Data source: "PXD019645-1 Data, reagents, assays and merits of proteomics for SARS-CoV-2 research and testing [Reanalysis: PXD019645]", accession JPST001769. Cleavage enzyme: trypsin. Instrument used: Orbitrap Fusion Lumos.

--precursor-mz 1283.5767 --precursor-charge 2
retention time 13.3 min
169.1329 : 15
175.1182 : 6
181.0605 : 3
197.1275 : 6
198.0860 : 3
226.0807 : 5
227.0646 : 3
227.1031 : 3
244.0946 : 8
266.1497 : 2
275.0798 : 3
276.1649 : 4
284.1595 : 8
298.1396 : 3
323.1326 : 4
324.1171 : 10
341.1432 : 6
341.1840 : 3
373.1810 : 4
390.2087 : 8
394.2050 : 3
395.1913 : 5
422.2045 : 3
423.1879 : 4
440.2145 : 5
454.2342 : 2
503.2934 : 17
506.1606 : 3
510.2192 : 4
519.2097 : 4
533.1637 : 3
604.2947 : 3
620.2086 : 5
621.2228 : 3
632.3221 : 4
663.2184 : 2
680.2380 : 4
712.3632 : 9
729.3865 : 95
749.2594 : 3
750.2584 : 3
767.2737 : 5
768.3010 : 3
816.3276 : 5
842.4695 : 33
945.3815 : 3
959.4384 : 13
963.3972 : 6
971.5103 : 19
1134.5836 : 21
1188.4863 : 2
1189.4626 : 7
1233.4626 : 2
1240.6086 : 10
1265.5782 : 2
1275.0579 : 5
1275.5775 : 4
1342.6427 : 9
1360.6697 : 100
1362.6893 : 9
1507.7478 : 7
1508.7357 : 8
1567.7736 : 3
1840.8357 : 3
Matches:
1) QDPVSGSGGC(+57.02)NFPEYELPELNTR: 99%
Elemental formula: C109H164N30O40S
Precursor mass error: -2.1 ppm
Matched intensity: 79%
Cleavages seen: 14 of 22
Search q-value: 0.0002
Neutral mass: 2565.139 Da
Identified fragments:
169.1329	int. PV-CO
175.1182	y1
197.1275	int. PV
226.0807	b2-H2O
227.0646	b2-NH3
227.1031	int. PE
244.0946	b2
266.1497	int. PVS-H2O
275.0798	int. C(+57.02)N
276.1649	y2
284.1595	int. PVS
323.1326	b3-H2O
324.1171	b3-NH3
341.1432	b3
341.1840	int. PVSG
373.1810	y3-NH3
390.2087	y3
422.2045	b4-H2O
423.1879	b4-NH3
440.2145	b4
503.2934	y4
510.2192	b5-NH3
519.2097	int. PEYE
712.3632	y6-NH3
729.3865	y6
768.3010	b9-NH3
842.4695	y7
945.3815	b10
971.5103	y8
1134.5836	y9
1188.4863	b12-H2O
1189.4626	b12-NH3
1275.0579	precursor-NH3²⁺
1342.6427	y11-H2O
1360.6697	y11
1507.7478	y12